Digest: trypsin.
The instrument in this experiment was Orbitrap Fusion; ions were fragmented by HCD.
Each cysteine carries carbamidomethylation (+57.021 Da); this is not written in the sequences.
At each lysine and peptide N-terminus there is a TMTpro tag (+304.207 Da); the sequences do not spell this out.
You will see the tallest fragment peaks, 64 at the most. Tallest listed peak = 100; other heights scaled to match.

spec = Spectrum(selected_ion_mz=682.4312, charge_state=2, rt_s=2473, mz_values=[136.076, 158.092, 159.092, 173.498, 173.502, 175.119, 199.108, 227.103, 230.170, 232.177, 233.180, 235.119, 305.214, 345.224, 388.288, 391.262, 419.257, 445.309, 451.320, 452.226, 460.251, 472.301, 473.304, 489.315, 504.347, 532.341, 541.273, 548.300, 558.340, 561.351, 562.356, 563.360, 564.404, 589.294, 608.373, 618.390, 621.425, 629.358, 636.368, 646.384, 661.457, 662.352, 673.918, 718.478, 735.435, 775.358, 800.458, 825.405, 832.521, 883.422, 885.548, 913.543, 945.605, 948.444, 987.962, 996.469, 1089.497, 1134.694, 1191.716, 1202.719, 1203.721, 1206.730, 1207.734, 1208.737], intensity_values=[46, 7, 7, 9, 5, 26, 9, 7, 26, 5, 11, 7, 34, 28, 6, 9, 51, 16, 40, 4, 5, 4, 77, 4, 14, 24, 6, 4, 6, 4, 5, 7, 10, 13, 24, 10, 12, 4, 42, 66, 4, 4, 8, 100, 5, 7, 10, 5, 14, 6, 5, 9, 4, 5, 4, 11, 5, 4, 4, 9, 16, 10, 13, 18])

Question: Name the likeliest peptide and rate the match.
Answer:
1. NLNPGLK | 0.99

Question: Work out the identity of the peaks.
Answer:
intact tag: 305.214
a1: 391.262
b1: 419.257
y1: 451.320
y6 2+: 473.304
a2: 504.347
b2: 532.341
y2: 564.404
a3: 618.390
y3: 621.425
b3-NH3: 629.358
b3: 646.384
precursor-NH3 2+: 673.918
y4: 718.478
b5: 800.458
y5: 832.521
a6: 885.548
b6: 913.543
y6: 945.605

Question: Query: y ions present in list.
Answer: y1, y2, y3, y4, y5 and y6.

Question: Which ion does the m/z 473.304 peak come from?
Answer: m/z 473.304 is y6 2+: the last 6 residues (LNPGLK), charge 2+.

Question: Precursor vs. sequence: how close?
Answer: The deviation from the calculated m/z of 682.4313 is -0.1 ppm.

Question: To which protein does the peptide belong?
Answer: Phosphoinositide phospholipase C (Plcl2, F1M324), residues 299 to 305.